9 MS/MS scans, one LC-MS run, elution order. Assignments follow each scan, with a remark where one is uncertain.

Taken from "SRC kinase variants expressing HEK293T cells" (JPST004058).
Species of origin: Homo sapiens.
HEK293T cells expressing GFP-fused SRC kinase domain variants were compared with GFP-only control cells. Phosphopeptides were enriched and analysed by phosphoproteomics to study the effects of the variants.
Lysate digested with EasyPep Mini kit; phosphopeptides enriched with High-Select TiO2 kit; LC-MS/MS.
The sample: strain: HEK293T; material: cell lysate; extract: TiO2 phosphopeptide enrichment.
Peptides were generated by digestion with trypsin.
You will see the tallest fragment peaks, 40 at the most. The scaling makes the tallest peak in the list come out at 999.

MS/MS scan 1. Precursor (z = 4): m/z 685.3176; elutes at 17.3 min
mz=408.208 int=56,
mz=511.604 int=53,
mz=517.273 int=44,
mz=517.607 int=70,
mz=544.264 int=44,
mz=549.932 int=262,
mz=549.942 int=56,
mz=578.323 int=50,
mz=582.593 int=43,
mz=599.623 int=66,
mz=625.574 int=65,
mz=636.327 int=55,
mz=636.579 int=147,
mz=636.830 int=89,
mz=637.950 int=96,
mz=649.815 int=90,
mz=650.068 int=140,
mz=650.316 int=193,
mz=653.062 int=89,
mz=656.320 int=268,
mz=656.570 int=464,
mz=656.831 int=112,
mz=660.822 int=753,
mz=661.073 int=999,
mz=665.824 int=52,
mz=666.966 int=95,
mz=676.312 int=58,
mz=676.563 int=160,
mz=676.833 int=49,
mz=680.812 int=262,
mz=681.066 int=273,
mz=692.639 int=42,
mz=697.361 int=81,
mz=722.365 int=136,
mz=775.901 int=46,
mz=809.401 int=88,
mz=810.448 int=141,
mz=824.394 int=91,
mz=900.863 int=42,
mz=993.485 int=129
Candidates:
#1 ERPVQSLKTS[Phospho]RDTS[Phospho]PSSGSAVSSSK (confidence 0.40)
#2 ERPVQSLKT[Phospho]SRDTS[Phospho]PSSGSAVSSSK (confidence 0.15)
#3 ERPVQSLKTSRDT[Phospho]S[Phospho]PSSGSAVSSSK (confidence 0.15)
Peak identities, assuming the first:
408.21	y4
578.32	y6
722.37	y8
809.40	y9
993.49	y11
900.86	y17++
697.36	b6
810.45	b7
582.59	b14+++
824.39	b14-H3PO4++
660.82	precursor-H3PO4++++
680.81	precursor-H2O++++
681.07	precursor-NH3++++
661.07	precursor-H3PO4++++ isotope

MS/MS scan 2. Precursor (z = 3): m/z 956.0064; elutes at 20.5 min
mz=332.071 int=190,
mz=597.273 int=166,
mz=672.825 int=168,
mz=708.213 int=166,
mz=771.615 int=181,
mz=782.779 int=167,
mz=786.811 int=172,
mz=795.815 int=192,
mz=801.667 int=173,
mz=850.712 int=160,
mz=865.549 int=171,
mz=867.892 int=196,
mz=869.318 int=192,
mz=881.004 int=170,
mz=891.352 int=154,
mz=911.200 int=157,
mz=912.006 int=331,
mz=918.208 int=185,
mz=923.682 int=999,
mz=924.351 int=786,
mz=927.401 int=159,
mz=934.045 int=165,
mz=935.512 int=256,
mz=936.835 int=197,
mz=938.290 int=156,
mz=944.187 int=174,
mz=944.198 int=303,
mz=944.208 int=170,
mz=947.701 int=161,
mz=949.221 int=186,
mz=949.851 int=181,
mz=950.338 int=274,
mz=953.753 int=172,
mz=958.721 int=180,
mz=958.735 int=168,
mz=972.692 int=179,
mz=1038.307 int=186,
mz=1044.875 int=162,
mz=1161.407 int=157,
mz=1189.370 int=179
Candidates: unassigned

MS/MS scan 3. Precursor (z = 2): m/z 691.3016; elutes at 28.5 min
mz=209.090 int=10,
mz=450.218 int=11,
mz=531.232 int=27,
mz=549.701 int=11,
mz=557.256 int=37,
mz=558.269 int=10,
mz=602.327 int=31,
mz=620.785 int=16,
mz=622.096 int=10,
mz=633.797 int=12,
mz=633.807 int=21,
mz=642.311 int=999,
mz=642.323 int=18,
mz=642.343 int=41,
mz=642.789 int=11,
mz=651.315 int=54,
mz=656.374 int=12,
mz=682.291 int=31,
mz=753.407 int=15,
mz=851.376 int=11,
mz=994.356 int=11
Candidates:
#1 AVLS[Phospho]ERDLY[Phospho]R (confidence 0.90)
Elemental formula: C53H90N16O23P2 | Cleavages seen: 2 of 9 | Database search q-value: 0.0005
Peak identities:
531.23	y3
549.70	y7++
851.38	b7
557.26	y8-H3PO4++
642.31	precursor-H3PO4++
682.29	precursor-H2O++

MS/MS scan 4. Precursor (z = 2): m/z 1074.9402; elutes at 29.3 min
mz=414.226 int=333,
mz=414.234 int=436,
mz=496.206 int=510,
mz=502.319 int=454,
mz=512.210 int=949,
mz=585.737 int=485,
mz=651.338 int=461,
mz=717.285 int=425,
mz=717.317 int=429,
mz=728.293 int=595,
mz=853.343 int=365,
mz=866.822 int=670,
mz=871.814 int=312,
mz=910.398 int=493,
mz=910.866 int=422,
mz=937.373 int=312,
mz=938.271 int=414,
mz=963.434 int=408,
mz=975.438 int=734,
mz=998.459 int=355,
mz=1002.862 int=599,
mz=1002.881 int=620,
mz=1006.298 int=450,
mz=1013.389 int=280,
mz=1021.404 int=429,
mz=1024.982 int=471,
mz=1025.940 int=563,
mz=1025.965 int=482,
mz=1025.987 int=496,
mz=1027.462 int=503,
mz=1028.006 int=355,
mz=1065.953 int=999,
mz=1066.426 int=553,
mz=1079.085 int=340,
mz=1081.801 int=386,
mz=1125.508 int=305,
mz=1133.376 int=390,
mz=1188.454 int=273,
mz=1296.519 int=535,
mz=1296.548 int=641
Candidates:
#1 TTKT[Phospho]PEDGDYSY[Phospho]EIIEK (confidence 0.50)
#2 TT[Phospho]KTPEDGDYSY[Phospho]EIIEK (confidence 0.15)
#3 TTKT[Phospho]PEDGDY[Phospho]SYEIIEK (confidence 0.10)
#4 TTKT[Phospho]PEDGDYS[Phospho]YEIIEK (confidence 0.05)
Peak identities, assuming the first:
502.32	y4
1296.55	y10
512.21	b4
853.34	b7
1188.45	b10
937.37	b15++
975.44	y16-H3PO4++
414.23	b4-H3PO4
871.81	b14-H2O++
1025.94	precursor-H3PO4++
1065.95	precursor-H2O++
1066.43	precursor-NH3++

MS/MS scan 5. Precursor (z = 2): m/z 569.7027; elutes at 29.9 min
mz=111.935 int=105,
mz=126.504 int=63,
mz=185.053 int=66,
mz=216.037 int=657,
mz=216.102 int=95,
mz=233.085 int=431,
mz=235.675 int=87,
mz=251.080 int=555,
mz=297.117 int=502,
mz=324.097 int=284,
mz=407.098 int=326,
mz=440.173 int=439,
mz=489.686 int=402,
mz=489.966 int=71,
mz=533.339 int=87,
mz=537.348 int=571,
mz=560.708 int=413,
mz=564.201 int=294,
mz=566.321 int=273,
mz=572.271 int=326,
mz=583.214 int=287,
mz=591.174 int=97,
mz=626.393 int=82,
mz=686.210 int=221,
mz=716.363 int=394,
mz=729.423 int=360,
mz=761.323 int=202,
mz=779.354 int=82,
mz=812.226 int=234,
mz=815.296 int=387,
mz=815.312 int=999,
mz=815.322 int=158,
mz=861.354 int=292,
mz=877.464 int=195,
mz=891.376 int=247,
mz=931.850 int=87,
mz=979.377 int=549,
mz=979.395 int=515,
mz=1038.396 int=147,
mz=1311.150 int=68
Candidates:
#1 C[Carbamidomethyl]YY[Phospho]FDYK (confidence 0.90)
Elemental formula: C51H64N9O17PS | Cleavages seen: 3 of 6 | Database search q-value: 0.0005
Peak identities:
572.27	y4
815.30	y5
489.69	y6++
324.10	b2

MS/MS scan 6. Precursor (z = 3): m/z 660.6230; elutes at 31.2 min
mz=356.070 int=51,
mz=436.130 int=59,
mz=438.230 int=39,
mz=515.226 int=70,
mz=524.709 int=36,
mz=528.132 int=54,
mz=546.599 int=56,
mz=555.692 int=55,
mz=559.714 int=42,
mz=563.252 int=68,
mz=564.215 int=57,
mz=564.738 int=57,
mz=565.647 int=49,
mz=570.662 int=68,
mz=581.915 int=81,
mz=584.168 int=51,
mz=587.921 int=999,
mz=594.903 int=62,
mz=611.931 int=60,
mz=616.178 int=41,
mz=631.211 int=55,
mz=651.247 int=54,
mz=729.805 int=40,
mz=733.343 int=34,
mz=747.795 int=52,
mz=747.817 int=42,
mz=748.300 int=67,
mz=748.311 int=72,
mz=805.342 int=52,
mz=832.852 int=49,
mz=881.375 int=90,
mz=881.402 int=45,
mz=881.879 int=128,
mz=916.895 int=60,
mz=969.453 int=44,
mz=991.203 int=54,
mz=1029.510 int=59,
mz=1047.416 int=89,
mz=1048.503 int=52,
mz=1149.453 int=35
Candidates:
#1 FAPGLSC[Carbamidomethyl]VTY[Phospho]AGDKEER (confidence 0.90)
Elemental formula: C82H127N22O31PS | Cleavages seen: 6 of 16 | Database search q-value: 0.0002
Peak identities:
1047.42	y8
747.80	y12++
832.85	y14++
881.38	y15++
587.92	y15+++
916.90	y16++
733.34	b7
748.30	y12++ isotope
881.88	y15++ isotope

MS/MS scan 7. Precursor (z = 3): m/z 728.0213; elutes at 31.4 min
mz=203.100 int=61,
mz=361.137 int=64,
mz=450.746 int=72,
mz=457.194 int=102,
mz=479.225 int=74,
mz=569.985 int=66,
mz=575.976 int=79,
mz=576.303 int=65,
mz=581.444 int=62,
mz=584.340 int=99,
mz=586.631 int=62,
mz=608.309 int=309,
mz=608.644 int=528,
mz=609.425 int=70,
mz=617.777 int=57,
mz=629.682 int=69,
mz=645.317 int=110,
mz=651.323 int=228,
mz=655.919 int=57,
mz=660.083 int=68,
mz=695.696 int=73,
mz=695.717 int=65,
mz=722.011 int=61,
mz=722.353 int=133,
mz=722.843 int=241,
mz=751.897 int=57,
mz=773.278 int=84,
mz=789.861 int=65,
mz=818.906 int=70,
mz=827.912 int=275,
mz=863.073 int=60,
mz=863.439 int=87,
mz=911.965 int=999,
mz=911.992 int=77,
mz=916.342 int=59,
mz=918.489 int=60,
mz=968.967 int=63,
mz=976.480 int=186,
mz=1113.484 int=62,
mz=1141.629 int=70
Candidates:
#1 TEEPAPIPISHSATS[Phospho]PPGSVK (confidence 0.65)
#2 TEEPAPIPISHSAT[Phospho]SPPGSVK (confidence 0.10)
#3 TEEPAPIPISHS[Phospho]ATSPPGSVK (confidence 0.05)
Peak identities, assuming the first:
584.34	y6
617.78	y12++
722.84	y14++
827.91	y16++
863.44	y17++
911.97	y18++
608.31	y18+++
976.48	y19++
651.32	y19+++
457.19	b4
818.91	y16-H2O++
203.10	a2
722.01	precursor-H2O+++
722.35	precursor-NH3+++
608.64	y18+++ isotope

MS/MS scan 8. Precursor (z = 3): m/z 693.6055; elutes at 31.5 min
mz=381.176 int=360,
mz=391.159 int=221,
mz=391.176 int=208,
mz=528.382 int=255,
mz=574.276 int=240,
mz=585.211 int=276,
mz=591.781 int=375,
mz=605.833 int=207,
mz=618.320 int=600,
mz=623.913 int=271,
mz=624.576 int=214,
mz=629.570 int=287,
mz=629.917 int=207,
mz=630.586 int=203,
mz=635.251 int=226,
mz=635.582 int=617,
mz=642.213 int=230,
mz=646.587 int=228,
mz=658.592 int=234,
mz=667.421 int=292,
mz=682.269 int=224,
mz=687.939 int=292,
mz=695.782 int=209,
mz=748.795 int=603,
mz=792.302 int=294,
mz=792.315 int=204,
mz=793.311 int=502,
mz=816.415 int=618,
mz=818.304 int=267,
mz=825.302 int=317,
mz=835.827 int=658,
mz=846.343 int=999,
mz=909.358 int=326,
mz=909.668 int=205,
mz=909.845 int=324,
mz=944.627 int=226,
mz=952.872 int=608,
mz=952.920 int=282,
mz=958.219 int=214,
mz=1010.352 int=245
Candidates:
#1 SSSFSSWDDSSDSY[Phospho]WKK (confidence 0.85)
Elemental formula: C88H120N21O36P | Cleavages seen: 5 of 16
Peak identities:
748.80	y11++
792.30	y12++
835.83	y13++
909.36	y14++
952.87	y15++
635.58	y15+++
391.16	b4-H2O
687.94	precursor-NH3+++

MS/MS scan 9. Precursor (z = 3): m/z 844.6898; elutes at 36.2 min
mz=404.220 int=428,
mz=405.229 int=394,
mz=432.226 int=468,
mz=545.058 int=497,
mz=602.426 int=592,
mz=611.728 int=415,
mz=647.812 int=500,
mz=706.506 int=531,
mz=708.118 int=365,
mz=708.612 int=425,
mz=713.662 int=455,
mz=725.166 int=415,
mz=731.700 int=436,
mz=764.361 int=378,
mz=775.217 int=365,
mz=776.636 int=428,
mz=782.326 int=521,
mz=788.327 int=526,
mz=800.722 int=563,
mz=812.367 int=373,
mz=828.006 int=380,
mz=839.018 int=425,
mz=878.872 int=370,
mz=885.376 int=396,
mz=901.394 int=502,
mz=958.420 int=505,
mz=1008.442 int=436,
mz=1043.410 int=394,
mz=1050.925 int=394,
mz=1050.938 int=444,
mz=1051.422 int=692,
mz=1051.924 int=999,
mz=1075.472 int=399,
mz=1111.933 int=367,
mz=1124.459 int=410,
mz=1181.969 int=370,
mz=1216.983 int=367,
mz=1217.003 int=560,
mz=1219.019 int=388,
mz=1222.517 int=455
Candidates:
#1 VANFSNMDEDDIELEPERNS[Phospho]K (confidence 0.90)
Elemental formula: C101H159N28O44PS | Cleavages seen: 4 of 20 | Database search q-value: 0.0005
Peak identities:
647.81	y10++
1050.93	y17++
1124.46	y18++
1217.00	y20++
432.23	b4
901.39	y15-H3PO4++
958.42	y16-H3PO4++
1075.47	y18-H3PO4++
839.02	precursor-NH3+++
1051.42	y17++ isotope
1051.92	y17++ 2nd isotope